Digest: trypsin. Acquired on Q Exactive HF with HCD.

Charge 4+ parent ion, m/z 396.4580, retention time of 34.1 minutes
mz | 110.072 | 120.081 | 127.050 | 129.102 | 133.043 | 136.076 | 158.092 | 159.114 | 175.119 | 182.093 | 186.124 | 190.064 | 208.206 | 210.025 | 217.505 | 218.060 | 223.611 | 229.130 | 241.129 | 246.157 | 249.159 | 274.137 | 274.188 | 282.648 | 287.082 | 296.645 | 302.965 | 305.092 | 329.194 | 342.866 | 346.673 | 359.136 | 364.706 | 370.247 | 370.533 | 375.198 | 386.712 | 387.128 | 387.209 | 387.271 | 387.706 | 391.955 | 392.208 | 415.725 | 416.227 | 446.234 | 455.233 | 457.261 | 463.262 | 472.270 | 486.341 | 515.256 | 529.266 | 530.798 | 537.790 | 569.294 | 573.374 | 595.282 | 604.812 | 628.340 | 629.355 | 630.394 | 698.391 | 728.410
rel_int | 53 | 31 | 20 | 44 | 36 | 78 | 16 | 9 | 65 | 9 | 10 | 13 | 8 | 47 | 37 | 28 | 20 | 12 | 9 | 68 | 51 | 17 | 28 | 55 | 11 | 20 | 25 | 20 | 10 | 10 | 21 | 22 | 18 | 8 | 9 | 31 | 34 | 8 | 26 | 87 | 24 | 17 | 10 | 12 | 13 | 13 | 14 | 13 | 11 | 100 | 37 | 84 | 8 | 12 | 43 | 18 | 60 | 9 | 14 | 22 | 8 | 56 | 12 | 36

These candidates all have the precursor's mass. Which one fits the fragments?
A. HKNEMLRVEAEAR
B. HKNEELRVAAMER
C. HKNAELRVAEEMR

Choice A (HKNEMLRVEAEAR). Per candidate, the matched b and y ions number 10 for A, 2 for B and 1 for C.

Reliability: 99%
Fragment annotation: [(472.27, "y8²⁺"), (246.16, "y2"), (175.12, "y1"), (110.07, "H immonium"), (537.79, "y9²⁺"), (375.20, "y3"), (569.29, "b9²⁺"), (391.96, "p-H2O⁴⁺"), (158.09, "y1-NH3"), (455.23, "b7²⁺"), (604.81, "b10²⁺"), (446.23, "y4"), (416.23, "y7²⁺ 13C"), (229.13, "y2-NH3"), (415.73, "y7²⁺"), (463.26, "y8-H2O²⁺"), (392.21, "p-H2O⁴⁺ 13C"), (182.09, "b3-NH3²⁺")]
Likely co-fragmented peptide: C[+57.0215]GSVLVR (2+), giving b2 218.06, y2 274.19, b3 305.09, y3 387.27, y4 486.34, y5 573.37, y6 630.39